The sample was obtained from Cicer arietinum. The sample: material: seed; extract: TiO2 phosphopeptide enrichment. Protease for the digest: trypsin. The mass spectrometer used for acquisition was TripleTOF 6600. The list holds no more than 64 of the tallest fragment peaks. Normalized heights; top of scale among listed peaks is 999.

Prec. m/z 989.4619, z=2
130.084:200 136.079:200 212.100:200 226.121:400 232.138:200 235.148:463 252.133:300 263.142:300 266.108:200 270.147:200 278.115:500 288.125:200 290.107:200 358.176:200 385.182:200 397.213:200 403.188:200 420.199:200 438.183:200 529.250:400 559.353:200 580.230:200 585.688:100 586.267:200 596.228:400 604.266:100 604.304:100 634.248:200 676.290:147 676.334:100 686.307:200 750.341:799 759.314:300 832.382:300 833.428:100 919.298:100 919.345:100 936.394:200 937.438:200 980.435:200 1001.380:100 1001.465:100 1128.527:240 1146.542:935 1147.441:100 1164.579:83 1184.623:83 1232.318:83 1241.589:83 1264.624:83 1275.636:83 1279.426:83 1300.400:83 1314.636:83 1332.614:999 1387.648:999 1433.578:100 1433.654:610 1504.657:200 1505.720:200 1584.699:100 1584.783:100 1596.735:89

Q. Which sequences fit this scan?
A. VYNPATGEPIADVAC(+57.02)MGGR
Confidence in the match: 99%
Next best: nothing close

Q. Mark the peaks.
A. y2 = 232.14 | a2 = 235.15 | internal PAT-H2O = 252.13 | b2 = 263.14 | internal PAT = 270.15 | y4 = 420.20 | y5 = 580.23 | y6-NH3 = 634.25 | b7-NH3 = 686.31 | y7 = 750.34 | b8 = 832.38 | y9 = 936.39 | y11-H2O = 1128.53 | y11 = 1146.54 | y13 = 1332.61 | y14 = 1433.65 | y16-NH3 = 1584.70

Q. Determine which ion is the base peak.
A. The ion at m/z 1332.614 is y13, corresponding to the last 13 residues (GEPIADVACMGGR), charge 1+.

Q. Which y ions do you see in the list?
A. y2, y4, y5, y7, y9, y11, y13 and y14.